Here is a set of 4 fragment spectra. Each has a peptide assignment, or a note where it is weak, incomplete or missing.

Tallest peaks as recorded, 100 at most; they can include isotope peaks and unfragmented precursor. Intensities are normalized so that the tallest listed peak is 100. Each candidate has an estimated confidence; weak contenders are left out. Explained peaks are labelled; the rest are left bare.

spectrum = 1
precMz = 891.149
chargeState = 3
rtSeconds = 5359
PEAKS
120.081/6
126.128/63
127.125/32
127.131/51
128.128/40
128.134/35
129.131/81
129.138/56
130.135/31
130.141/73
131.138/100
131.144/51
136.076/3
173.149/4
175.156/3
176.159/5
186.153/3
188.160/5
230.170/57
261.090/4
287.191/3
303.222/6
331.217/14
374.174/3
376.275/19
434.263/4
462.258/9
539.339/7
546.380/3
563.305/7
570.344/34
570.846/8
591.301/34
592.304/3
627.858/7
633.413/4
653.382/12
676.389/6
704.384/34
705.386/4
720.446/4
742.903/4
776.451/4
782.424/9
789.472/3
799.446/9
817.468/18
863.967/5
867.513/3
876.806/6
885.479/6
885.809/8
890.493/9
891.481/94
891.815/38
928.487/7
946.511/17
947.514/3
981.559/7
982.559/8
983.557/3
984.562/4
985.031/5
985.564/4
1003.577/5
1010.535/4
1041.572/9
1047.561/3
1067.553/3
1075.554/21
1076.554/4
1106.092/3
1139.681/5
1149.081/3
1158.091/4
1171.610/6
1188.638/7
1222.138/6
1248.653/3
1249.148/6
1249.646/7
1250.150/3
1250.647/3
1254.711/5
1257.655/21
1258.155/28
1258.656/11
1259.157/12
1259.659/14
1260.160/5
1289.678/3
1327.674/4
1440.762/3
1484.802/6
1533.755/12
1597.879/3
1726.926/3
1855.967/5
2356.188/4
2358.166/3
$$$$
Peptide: no confident match

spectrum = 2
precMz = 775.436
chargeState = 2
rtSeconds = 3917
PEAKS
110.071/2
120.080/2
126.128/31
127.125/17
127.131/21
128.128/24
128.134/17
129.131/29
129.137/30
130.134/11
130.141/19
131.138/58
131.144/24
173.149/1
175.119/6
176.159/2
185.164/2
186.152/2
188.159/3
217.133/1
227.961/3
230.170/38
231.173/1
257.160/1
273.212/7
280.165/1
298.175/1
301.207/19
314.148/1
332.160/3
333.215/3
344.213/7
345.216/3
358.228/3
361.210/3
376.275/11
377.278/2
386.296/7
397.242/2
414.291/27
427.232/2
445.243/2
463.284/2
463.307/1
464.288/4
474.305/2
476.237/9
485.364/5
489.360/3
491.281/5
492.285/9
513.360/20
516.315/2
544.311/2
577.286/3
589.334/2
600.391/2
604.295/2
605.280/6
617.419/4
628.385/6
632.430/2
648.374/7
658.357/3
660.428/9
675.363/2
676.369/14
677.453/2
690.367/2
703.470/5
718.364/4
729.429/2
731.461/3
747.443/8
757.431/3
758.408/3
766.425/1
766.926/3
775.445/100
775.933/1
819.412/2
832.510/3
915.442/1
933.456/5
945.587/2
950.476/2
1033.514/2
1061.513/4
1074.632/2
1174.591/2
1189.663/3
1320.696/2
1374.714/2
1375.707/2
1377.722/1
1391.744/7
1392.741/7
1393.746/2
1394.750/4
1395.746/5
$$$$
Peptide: unknown

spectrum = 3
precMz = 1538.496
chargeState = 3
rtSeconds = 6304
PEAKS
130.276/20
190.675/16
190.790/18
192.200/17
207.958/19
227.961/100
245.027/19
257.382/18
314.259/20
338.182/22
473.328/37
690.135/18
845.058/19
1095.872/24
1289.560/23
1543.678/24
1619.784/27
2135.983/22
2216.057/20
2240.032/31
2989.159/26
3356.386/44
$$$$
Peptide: none found

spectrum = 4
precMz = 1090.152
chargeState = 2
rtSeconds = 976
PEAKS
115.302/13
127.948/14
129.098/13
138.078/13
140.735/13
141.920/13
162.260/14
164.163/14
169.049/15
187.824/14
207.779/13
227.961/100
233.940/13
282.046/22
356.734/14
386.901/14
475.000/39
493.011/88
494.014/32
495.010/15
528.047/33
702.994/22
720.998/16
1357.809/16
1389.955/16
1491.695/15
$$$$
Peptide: no reliable match

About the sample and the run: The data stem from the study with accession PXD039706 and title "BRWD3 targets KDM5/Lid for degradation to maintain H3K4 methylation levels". The analysed material came from Drosophila melanogaster. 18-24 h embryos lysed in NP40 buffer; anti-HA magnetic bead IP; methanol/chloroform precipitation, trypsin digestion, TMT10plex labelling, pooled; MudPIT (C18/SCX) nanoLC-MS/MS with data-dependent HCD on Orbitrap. The sample: material: embryos; time: 18-24 h after egg laying; extract: anti-HA immunoprecipitation; mixed conditions: BRWD3-HA IP and Oregon-R control IP, 3 replicates each. The digestion used trypsin. MS/MS on Orbitrap Fusion, fragmentation by HCD.